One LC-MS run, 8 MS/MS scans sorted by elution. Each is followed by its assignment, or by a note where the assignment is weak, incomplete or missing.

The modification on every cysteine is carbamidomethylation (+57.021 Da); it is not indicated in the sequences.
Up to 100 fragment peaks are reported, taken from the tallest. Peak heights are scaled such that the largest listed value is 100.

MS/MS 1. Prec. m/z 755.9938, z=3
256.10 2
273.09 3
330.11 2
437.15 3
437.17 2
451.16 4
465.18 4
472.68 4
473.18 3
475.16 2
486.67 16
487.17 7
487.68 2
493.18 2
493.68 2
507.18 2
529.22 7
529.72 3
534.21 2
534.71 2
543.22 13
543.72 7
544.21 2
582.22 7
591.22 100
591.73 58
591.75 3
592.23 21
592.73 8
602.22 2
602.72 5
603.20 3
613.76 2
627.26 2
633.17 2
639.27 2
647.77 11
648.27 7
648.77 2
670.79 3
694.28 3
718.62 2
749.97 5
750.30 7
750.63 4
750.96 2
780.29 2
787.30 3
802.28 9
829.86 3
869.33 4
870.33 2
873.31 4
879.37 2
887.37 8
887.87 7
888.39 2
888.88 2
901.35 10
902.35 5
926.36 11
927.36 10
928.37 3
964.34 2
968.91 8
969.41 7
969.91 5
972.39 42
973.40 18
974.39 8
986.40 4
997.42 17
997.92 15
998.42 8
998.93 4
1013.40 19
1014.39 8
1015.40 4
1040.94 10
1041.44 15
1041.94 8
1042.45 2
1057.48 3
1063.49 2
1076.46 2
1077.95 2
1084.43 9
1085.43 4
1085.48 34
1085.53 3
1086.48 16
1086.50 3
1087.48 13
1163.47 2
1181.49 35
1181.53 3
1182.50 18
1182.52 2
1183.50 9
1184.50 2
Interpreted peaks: 273.09 b4; 330.11 b5; 486.67 b11^2+; 543.22 b12^2+; 591.22 y11^2+; 627.26 b14^2+; 639.27 y5; 647.77 y12^2+; 670.79 b15^2+; 802.28 b9; 869.33 y7; 870.33 y7 isotope; 887.37 y17^2+; 901.35 b10; 902.35 b10 isotope; 926.36 y8; 968.91 y18^2+; 972.39 b11; 973.40 b11 isotope; 997.42 y19^2+; 1013.40 y9; 1014.39 y9 isotope; 1041.44 y20^2+; 1076.46 y21^2+; 1084.43 y10; 1085.48 b12; 1181.49 y11
Top hit: GGASGYDTAVALPASGDDEEYAK and a sodium ion in place of a proton (+21.982 Da), position not fixed by the fragments
Confidence in the match: good

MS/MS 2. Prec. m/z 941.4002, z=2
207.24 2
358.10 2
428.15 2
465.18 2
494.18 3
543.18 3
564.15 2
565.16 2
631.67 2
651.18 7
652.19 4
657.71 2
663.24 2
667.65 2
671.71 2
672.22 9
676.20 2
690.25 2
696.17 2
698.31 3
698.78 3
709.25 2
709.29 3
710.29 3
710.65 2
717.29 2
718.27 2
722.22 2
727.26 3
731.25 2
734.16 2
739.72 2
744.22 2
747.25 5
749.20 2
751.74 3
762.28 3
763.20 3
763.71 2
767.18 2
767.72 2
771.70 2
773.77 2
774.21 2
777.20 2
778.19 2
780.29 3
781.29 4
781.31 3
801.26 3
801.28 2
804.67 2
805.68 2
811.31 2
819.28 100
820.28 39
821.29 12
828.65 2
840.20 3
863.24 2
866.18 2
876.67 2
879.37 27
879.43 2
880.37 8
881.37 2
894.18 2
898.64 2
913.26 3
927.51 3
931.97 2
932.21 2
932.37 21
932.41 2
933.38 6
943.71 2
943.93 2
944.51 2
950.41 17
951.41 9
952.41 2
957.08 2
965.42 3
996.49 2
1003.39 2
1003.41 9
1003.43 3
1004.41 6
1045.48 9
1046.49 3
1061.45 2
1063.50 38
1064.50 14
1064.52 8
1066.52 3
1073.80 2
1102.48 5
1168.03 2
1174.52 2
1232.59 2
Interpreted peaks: 465.18 a6; 564.15 y5; 651.18 y6; 652.19 y6 isotope; 709.29 b8; 722.22 y7; 762.28 b9-H2O; 780.29 b9; 801.26 y8-H2O; 819.28 y8; 820.28 y8 isotope; 879.37 b10; 950.41 b11; 951.41 b11 isotope; 1003.41 y10; 1045.48 b12-H2O; 1046.49 b12-H2O isotope; 1063.50 b12; 1064.50 b12 isotope; 1102.48 y11
Top hit: GGASGYDTAVALPASGDDEE
Confidence in the match: good
Modifications: none
Mass error: -2.8 ppm

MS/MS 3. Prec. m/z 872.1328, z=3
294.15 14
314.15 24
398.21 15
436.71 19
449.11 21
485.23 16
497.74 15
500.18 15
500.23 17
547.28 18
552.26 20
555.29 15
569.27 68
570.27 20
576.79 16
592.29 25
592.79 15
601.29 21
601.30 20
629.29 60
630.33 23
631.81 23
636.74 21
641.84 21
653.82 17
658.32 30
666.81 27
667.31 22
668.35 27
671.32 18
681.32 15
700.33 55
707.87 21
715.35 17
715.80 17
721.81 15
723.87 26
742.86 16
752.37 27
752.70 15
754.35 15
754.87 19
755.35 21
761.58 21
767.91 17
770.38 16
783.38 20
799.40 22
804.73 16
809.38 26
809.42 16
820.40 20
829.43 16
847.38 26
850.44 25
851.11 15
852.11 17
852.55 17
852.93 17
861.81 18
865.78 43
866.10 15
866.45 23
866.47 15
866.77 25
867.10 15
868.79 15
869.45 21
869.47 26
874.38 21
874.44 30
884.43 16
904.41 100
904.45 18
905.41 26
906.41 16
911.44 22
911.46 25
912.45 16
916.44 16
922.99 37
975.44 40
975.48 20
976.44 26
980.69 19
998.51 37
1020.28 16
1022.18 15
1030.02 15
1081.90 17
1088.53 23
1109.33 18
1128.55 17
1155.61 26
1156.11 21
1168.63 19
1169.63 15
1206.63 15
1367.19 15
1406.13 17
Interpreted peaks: 555.29 y5; 667.31 b12^2+; 723.87 b13^2+; 752.70 b14^2+; 770.38 y7; 869.47 y8; 922.99 b17^2+; 998.51 y9; 1155.61 b21^2+; 1168.63 y11; 1169.63 y11 isotope
Top hit: EIKN[+0.9840]GRLAM[+15.9949]TAMLGLEVQSHITGK
Confidence in the match: fair

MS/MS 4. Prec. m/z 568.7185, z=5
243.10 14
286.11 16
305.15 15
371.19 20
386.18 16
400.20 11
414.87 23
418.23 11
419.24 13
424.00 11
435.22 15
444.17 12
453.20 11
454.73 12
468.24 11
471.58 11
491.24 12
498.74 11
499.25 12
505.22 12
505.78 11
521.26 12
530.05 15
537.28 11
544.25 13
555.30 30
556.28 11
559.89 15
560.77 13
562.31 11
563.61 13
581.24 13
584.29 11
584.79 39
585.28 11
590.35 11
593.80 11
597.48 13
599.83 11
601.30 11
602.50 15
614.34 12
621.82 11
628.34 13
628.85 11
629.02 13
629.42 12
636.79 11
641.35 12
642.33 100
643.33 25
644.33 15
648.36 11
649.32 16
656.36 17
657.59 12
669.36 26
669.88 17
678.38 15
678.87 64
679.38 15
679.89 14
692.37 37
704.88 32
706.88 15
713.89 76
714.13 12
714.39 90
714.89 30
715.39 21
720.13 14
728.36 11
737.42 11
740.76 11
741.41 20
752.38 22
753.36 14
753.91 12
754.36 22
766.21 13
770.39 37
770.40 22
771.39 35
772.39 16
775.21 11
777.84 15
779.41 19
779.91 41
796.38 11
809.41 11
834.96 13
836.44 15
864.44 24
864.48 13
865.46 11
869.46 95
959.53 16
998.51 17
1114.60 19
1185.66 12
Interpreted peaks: 305.15 y3; 371.19 b3; 400.20 y4-H2O; 418.23 y4; 537.28 y5-H2O; 555.30 y5; 556.28 y5 isotope; 584.79 y11^2+; 642.33 y6; 643.33 y6 isotope; 678.87 b12^2+; 706.88 y13^2+; 714.39 b13^2+; 752.38 y7-H2O; 770.39 y7; 779.91 b14^2+; 836.44 b15^2+; 869.46 y8; 998.51 y9; 1114.60 y21^2+
Top hit: LQEIKN[+0.9840]GRLAMTAMLGLEVQSHITGK
Confidence in the match: tentative
Other contenders: LQEIKNGRLAMTAMLGLEVQSHITGK at M+1 [speculative]

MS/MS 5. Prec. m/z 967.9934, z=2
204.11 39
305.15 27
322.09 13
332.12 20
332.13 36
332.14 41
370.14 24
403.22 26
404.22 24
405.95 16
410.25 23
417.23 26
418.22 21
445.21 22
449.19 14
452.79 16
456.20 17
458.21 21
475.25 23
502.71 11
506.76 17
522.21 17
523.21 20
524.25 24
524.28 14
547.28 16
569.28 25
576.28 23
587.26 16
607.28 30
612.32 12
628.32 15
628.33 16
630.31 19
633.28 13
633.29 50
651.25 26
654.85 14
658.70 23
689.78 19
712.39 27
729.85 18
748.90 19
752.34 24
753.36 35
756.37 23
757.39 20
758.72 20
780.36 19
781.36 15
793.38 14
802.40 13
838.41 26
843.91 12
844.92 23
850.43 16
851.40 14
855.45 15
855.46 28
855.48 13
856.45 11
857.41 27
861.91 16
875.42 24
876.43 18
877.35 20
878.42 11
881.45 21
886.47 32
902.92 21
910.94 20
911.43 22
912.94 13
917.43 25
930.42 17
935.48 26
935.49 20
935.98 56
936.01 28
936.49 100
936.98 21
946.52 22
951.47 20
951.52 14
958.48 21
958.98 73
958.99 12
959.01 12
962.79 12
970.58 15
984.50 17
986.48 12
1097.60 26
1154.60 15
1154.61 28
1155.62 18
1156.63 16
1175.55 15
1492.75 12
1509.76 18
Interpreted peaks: 204.11 y2; 305.15 y3; 332.14 b3; 404.22 y4; 417.23 a4; 445.21 b4; 524.25 y5-NH3; 628.33 y6; 633.29 b6; 752.34 a7; 756.37 y7; 780.36 b7; 838.41 y8-NH3; 855.46 y8; 875.42 y16^2+; 910.94 y17^2+; 958.48 precursor-H2O^2+; 984.50 y9; 1097.60 y10; 1154.61 y11; 1155.62 y11 isotope
Top hit: LAM[+15.9949]IGMFGLEVQSHVTGK at M+1
Confidence in the match: good
Modifications: oxidation on M3

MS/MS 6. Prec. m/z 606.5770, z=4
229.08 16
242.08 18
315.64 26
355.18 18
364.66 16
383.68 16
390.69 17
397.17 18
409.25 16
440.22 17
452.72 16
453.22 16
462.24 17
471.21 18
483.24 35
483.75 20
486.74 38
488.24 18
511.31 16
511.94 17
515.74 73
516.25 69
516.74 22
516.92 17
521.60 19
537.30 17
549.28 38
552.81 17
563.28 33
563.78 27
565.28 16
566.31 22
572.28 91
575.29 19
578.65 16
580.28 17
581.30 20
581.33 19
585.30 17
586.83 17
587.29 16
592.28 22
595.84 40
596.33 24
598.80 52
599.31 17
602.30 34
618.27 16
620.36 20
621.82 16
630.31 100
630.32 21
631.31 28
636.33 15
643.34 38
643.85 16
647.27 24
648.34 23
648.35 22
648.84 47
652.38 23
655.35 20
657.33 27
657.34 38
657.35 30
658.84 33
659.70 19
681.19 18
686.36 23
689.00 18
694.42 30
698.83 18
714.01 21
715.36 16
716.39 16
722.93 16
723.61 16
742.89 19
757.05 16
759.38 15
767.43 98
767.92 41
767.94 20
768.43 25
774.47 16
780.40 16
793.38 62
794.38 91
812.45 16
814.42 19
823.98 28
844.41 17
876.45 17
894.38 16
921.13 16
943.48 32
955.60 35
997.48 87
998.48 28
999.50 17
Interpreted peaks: 355.18 y3; 483.24 y4; 515.74 b9^2+; 572.28 b10^2+; 598.80 b16^3+ or b11-H2O^2+; 602.30 precursor-H2O^4+; 630.31 y5; 657.34 b12^2+; 714.01 b13^2+; 793.38 y6; 812.45 b7; 997.48 y8; 998.48 y8 isotope
Top hit: ELKN[+0.9840]GRLAM[+15.9949]IAVLGFYFQHAK
Confidence in the match: good
Modifications: deamidation on N4 and oxidation on M9
Mass error: -1.7 ppm

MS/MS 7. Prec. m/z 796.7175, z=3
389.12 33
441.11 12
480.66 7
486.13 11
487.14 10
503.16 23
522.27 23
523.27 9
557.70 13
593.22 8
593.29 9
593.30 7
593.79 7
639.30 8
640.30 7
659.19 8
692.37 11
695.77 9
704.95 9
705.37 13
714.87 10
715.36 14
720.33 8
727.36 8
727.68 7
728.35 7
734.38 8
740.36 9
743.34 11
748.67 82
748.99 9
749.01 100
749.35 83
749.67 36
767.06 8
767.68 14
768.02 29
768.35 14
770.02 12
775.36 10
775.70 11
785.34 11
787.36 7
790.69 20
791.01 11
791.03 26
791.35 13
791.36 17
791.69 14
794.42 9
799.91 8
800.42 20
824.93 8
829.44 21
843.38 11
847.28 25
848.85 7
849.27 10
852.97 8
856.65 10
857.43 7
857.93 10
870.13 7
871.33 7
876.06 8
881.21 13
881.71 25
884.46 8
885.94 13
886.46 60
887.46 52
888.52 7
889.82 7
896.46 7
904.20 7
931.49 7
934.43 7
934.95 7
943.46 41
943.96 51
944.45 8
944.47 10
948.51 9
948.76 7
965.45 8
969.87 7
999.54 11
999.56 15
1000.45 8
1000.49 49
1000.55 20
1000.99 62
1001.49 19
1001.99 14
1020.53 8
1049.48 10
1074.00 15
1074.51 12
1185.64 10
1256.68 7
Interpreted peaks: 389.12 b4; 486.13 b5-NH3; 503.16 b5; 522.27 y4; 523.27 y4 isotope; 593.22 b13-H2O^2+ or y10^2+; 692.37 y6; 695.77 b14^2+; 715.36 y13^2+; 749.01 y21^3+; 800.42 y15^2+; 829.44 y7; 847.28 b9; 857.93 y16^2+; 884.46 b18^2+; 885.94 y17^2+; 886.46 y8; 943.96 y18^2+; 999.56 y9; 1000.99 y19^2+; 1074.00 y20^2+; 1185.64 y10; 1256.68 y11
Top hit: SGPM[+15.9949]NN[+0.9840]GDGIATAWLGHAVFIDK
Confidence in the match: good
Modifications: oxidation on M4 and deamidation on N6
Mass error: +3.8 ppm

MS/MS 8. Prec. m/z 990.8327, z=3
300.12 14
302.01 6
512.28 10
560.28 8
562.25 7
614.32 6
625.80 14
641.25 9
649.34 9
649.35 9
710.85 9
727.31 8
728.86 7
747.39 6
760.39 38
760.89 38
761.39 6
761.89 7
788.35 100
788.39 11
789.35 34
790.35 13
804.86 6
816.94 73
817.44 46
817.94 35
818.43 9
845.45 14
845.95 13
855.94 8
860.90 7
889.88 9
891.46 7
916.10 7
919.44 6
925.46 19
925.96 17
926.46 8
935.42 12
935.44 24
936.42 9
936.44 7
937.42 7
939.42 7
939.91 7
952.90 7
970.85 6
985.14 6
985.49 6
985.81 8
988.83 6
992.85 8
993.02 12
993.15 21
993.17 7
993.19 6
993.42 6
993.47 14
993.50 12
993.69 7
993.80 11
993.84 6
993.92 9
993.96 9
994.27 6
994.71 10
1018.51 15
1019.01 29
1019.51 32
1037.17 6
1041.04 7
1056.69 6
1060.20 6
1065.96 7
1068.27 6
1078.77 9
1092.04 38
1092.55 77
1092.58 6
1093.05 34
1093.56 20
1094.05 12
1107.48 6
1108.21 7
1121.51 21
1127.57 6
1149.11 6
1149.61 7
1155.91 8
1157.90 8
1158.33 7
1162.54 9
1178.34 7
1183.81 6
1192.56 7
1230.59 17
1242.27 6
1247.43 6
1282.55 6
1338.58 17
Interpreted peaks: 300.12 b3; 512.28 b5; 560.28 b10^2+; 562.25 y4; 625.80 b11^2+; 641.25 y9^2+; 649.34 b6; 710.85 b13^2+; 760.39 b14^2+; 788.35 y6; 816.94 b15^2+; 845.95 b16^2+; 860.90 y14^2+; 925.46 b17^2+; 935.44 y7; 936.42 y7 isotope; 1019.01 b18^2+; 1092.55 b19^2+; 1121.51 y8; 1338.58 y10
Top hit: VAQ[+0.9840]VIHGRWAMLGVLGCWFPECINR
Confidence in the match: fair

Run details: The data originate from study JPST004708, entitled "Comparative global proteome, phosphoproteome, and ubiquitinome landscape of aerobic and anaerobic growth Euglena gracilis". Sample: Euglena gracilis. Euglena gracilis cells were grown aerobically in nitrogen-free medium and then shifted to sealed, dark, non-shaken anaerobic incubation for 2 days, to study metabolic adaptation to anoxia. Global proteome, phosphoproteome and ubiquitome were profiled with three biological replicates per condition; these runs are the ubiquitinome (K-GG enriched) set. The sample: strain: NIES-48; material: cells; treatment: aerobic; medium: nitrogen-free modified Cramer-Myers medium pH 3.5; extract: K-epsilon-GG ubiquitin remnant peptide enrichment; method: timsTOF HT, 60 min gradient, DDA. The proteins had been digested by trypsin. Low-resolution MS/MS; allow 0.5 m/z on fragment masses.